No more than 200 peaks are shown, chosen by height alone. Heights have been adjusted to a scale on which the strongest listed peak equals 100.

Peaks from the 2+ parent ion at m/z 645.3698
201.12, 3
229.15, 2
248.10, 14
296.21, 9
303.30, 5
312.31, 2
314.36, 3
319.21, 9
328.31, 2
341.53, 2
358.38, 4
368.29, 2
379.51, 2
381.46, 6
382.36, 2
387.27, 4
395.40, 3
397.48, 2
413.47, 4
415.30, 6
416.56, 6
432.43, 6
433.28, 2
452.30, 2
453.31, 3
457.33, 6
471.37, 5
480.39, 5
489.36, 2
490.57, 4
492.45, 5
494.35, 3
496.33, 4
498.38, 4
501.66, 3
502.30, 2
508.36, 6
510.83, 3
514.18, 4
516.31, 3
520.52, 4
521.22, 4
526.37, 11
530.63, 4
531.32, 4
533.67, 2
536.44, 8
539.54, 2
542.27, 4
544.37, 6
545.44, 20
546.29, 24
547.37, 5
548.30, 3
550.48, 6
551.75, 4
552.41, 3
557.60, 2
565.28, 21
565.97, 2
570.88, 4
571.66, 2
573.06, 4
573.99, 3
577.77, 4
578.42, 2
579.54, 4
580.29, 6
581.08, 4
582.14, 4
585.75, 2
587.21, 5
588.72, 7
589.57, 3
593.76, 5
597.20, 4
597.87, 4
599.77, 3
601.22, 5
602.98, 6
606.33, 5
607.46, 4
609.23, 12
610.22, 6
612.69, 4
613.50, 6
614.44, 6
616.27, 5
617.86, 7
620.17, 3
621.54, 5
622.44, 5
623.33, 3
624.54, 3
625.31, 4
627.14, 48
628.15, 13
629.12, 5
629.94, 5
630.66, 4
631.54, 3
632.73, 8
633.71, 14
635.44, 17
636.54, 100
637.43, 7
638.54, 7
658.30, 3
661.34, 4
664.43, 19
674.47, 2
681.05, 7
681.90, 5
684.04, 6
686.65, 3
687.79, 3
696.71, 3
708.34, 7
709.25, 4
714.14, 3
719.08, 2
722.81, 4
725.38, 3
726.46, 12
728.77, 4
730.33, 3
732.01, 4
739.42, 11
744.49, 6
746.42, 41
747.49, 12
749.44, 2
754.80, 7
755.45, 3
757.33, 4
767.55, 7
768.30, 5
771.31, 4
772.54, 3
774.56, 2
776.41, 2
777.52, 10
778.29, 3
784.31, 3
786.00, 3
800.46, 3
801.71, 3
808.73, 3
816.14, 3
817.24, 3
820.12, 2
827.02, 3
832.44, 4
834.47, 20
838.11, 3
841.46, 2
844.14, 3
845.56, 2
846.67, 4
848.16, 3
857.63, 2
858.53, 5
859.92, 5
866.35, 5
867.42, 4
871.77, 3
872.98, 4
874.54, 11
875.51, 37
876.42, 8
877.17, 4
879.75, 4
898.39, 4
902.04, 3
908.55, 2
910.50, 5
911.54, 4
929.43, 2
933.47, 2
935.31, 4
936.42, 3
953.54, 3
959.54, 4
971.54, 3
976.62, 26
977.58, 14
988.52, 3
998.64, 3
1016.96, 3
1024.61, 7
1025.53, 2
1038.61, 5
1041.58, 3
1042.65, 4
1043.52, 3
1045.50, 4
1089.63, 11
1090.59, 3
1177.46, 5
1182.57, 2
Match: LSITETVNLATK
P(correct): 99%
Modifications: none
Calculated mass: 1288.7238 Da
Precursor mass error: +0.9 ppm
Bond coverage: 7 of 11
Precursor neutral mass: 1288.725 Da
Order not fixed by the main ion series: L1-S2, T6-V7, N8-L9, T11-K12
Labelled peaks:
- b2, 201.12
- y2, 248.10
- b3-H2O, 296.21
- y3, 319.21
- a4, 387.27
- a5, 516.31
- b5-H2O, 526.37
- y10-H2O++, 536.44
- b5, 544.37
- y10++, 545.44
- y5, 546.29
- y5 iso1, 547.37
- precursor-H2O++, 636.54
- b7-H2O, 726.46
- b7, 744.49
- y7, 746.42
- y7 iso1, 747.49
- b8-NH3, 841.46
- y8, 875.51
- y8 iso1, 876.42
- b9-H2O, 953.54
- b9, 971.54
- y9, 976.62
- y9 iso1, 977.58
- b10-H2O, 1024.61
- b10, 1042.65
- b10 iso1, 1043.52
- y10, 1089.63
- y10 iso1, 1090.59

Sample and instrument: Species in the dataset: Bathymodiolus thermophilus and Bathymodiolus azoricus. Recorded for this sample: material: gill tissue. The peptides come from proteins digested with trypsin. Expect fragment mass errors of up to 0.5 m/z.